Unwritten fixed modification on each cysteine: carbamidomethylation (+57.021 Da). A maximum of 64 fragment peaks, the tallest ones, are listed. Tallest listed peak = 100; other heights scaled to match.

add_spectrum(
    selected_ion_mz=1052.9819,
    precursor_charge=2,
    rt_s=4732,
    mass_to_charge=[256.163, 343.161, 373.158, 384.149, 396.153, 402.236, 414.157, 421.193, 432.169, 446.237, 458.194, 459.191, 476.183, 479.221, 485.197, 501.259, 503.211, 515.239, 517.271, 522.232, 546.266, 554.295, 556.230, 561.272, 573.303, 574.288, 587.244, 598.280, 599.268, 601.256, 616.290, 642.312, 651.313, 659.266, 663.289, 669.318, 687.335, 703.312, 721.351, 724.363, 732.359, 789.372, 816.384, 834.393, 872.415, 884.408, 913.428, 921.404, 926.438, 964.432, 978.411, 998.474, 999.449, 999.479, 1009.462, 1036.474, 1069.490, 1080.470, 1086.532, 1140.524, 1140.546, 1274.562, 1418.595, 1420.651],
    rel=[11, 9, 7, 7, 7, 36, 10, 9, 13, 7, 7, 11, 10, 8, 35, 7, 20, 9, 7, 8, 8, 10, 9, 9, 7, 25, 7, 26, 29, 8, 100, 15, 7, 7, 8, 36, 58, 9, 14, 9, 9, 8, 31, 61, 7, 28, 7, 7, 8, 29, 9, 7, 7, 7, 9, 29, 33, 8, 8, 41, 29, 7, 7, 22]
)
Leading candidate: DTNTALAFMAANYFGDPSAK (confidence 0.99)
Mods: none
Elemental formula: C93H137N23O31S
Theoretical neutral mass: 2103.9572 Da
Cleavages seen: 13 of 19
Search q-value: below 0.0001
Protein match: UDP-N-acetylmuramoyl-L-alanyl-D-glutamate--2,6-diaminopimelate ligase (murE, A0A1M5FUH5)
Taxon: Flavobacterium johnsoniae
Peak labels: 616.290 b(6) | 834.393 b(8) | 687.335 b(7) | 1140.524 y(11) | 402.236 y(4) | 669.318 b(7)-H2O | 485.197 b(5)-H2O | 1069.490 y(10) | 816.384 b(8)-H2O | 599.268 b(6)-NH3 | 1036.474 b(10) | 884.408 y(8) | 598.280 b(6)-H2O | 574.288 y(6) | 503.211 b(5) | 721.351 y(7) | 432.169 b(4) | 256.163 int ALA | 414.157 b(4)-H2O | 421.193 int AFMA | 999.479 y(9) iso1 | 517.271 y(5) | 998.474 y(9)

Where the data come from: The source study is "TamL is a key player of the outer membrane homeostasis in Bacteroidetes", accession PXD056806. Taxon: Flavobacterium johnsoniae. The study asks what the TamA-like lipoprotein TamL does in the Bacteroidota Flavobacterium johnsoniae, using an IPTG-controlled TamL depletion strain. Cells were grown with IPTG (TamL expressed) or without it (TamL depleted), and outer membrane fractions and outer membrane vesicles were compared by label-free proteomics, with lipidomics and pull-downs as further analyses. The sample: medium: CYE medium. Protein digestion was performed with trypsin. Recorded on timsTOF Pro.